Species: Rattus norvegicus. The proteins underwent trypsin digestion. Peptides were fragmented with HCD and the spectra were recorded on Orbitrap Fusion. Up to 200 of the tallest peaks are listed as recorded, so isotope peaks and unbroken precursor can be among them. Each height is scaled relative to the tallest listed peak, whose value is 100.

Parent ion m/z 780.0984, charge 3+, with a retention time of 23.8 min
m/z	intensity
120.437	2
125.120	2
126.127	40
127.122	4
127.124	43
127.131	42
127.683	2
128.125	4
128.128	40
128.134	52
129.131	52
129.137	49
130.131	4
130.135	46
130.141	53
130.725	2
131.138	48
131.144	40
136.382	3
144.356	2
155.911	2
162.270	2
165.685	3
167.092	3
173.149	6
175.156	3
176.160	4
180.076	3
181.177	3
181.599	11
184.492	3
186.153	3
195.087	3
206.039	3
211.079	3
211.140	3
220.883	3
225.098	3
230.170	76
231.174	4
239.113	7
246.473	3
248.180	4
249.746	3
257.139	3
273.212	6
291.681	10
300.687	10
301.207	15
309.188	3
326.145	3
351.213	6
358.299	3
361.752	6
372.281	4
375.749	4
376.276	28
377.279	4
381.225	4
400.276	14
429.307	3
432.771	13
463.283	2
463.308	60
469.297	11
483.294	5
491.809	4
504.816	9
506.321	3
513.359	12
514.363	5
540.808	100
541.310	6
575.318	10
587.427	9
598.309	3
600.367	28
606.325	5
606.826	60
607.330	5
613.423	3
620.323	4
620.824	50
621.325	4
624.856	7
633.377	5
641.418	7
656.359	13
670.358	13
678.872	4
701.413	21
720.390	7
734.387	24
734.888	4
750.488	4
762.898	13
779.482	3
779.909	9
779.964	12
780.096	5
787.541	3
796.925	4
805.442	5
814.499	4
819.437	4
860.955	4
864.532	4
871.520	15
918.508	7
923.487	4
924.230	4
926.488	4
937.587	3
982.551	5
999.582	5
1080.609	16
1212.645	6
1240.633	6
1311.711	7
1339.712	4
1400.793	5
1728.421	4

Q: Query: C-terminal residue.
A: Lysine (K)

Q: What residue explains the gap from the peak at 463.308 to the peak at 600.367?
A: The observed gap, 137.059, agrees with the residue mass of histidine (H), 137.059.

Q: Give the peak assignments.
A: 126.127 -> reporter ion | 127.122 -> reporter ion | 127.124 -> reporter ion | 127.131 -> reporter ion | 128.125 -> reporter ion | 128.128 -> reporter ion | 128.134 -> reporter ion | 129.131 -> reporter ion | 129.137 -> reporter ion | 130.131 -> reporter ion | 130.135 -> reporter ion | 130.141 -> reporter ion | 131.138 -> reporter ion | 131.144 -> reporter ion | 225.098 -> int. HS | 230.170 -> intact tag | 231.174 -> intact tag 13C | 239.113 -> int. TH | 291.681 -> y3-H2O++ | 300.687 -> y3++ | 326.145 -> int. THS | 351.213 -> y4++ | 375.749 -> b2++ | 376.276 -> y1 | 377.279 -> y1 13C | 432.771 -> b3++ | 463.308 -> y2 | 483.294 -> b4++ | 540.808 -> b5++ | 541.310 -> b5++ 13C | 587.427 -> b1 | 600.367 -> y3 | 620.824 -> b6++ | 621.325 -> b6++ 13C | 670.358 -> b7++ | 701.413 -> y4 | 734.387 -> b8++ | 734.888 -> b8++ 13C | 750.488 -> b2 | 762.898 -> b9++ | 780.096 -> precursor+++ | 814.499 -> y5 | 819.437 -> b10++ | 860.955 -> b11-H2O++ | 864.532 -> b3 | 871.520 -> y6 | 982.551 -> y7-NH3 | 999.582 -> y7 | 1080.609 -> b5 | 1212.645 -> a6 | 1240.633 -> b6 | 1311.711 -> a7 | 1339.712 -> b7

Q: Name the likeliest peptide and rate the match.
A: [TMT6plex]-K[TMT6plex]YNTDC[Carbamidomethyl]VQGLTHSK[TMT6plex] [near certain, 99%]